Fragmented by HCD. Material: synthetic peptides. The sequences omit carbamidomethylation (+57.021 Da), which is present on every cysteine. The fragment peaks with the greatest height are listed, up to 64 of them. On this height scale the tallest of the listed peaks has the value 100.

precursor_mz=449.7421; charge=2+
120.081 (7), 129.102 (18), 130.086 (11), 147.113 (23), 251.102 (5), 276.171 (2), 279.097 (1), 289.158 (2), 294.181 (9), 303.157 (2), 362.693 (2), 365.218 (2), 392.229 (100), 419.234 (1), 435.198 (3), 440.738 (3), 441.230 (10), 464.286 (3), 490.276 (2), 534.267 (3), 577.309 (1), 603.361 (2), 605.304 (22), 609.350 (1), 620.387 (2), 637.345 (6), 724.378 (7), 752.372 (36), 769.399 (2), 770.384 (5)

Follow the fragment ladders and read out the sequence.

Taking the precursor at m/z 449.7421 with its charge of 2+, we get a neutral mass of 897.470 Da.

Beginning at water plus a proton (19.018), read the y ions from the C-terminus:
y1 147.113: +128.095 = K
y2 294.181: +147.068 = F
y3 365.218: +71.037 = A
y4 464.286: +99.068 = V
y5 620.387: +156.101 = R
Beyond the last y ion, up to the whole peptide (MH+): 278.09 = perhaps D + Y, or F + M, or M + M(+15.99) (order unknown)

We read the b series from the N-terminus, starting from a proton (1.007):
b2 279.097: +278.090 = perhaps D + Y, or F + M, or M + M(+15.99) (order unknown)
b3 435.198: +156.101 = R
b4 534.267: +99.069 = V
b5 605.304: +71.037 = A
b6 752.372: +147.068 = F
From: last b ion; to: whole peptide (MH+ - H2O); difference: 128.09 = K

The steps fix <278.090>RVAFK, where a mass stands for residues that they leave open.

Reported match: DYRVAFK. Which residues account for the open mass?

278.090: DY, 278.090 by calculation
Its calculated mass is 897.471 Da, and the precursor gives 897.470.

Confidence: confident, 99%
Matched peaks: 120.08 -> Imm-F; 129.10 -> y1-H2O; 130.09 -> y1-NH3; 147.11 -> y1; 251.10 -> a2; 276.17 -> y2-H2O; 279.10 -> b2; 294.18 -> y2; 303.16 -> b5++; 365.22 -> y3; 392.23 -> y6++; 435.20 -> b3; 440.74 -> precursor-H2O++; 441.23 -> precursor-NH3++; 464.29 -> y4; 490.28 -> internal-YRVA; 534.27 -> b4; 577.31 -> a5; 603.36 -> y5-NH3; 605.30 -> b5; 620.39 -> y5; 724.38 -> a6; 752.37 -> b6